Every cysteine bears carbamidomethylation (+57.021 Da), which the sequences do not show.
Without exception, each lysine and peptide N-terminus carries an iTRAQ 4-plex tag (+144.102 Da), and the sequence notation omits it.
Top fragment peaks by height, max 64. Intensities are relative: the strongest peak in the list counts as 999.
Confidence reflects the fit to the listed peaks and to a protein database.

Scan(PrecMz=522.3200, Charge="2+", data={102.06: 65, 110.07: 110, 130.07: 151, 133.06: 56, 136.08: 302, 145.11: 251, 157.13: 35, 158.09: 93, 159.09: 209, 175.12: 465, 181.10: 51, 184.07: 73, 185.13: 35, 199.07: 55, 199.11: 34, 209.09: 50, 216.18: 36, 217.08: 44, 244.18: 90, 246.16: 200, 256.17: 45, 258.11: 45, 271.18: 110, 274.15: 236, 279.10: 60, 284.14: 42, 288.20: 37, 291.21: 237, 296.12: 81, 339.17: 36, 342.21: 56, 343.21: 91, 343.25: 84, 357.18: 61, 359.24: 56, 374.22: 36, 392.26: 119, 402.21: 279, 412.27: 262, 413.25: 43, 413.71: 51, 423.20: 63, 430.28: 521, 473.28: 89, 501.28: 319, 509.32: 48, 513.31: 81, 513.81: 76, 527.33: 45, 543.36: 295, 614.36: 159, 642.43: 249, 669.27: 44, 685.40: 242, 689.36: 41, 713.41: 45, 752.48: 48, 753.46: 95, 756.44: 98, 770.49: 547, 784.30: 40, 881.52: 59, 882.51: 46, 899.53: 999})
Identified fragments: [(102.06, "E immonium"), (145.11, "whole tag"), (157.13, "int. IA-28"), (158.09, "y_1-17"), (175.12, "y_1"), (185.13, "int. IA"), (246.16, "a_1"), (256.17, "int. IAA"), (271.18, "y_2-17"), (274.15, "b_1"), (288.20, "y_2"), (342.21, "y_3-17"), (359.24, "y_3"), (374.22, "a_2"), (402.21, "b_2"), (412.27, "y_4-18"), (430.28, "y_4"), (473.28, "a_3"), (501.28, "b_3"), (513.31, "parent-18^2"), (513.81, "parent-17^2"), (543.36, "y_5"), (614.36, "b_4"), (642.43, "y_6"), (685.40, "b_5"), (753.46, "y_7-17"), (756.44, "b_6"), (770.49, "y_7")]
Best match: EQVIAALR 0.98
PTMs: only the fixed ones
Monoisotopic mass: 1042.6257 Da
Bonds covered: 7 of 7
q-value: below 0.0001
Neutral mass: 1042.625 Da

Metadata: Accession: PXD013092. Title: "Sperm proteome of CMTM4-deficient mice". Organism of origin: Mus musculus. Sample details: material: sperm; itraq mix: Cmtm4 knockout and wild type. Proteolytic enzyme: trypsin. The instrument used was Q Exactive.